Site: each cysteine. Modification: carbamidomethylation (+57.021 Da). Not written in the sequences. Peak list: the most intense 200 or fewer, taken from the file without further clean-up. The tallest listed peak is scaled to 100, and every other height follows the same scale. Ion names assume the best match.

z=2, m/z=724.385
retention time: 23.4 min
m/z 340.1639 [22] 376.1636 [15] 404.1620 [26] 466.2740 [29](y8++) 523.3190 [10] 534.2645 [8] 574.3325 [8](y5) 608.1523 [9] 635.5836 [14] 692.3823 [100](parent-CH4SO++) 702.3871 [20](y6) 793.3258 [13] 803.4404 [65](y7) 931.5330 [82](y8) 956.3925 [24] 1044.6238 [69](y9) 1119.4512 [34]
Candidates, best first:
1) [Acetyl]-M[Oxidation]DVIKTQQISAR 90%
Mods: acetylation on the N-terminus and oxidation on M1 | Chemical formula: C60H106N18O21S | Theoretical neutral mass: 1446.7501 Da | Explained intensity: 68% | Bonds covered: 5 of 11 | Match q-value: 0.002 | Observed mass: 1446.755 Da

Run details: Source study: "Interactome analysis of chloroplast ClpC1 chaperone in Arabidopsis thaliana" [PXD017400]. The sample was sourced from Arabidopsis thaliana. Sample details: material: rosette leaf, StrepTactin affinity eluate. Enzyme used for proteolysis: trypsin. Spectrometer: Q Exactive.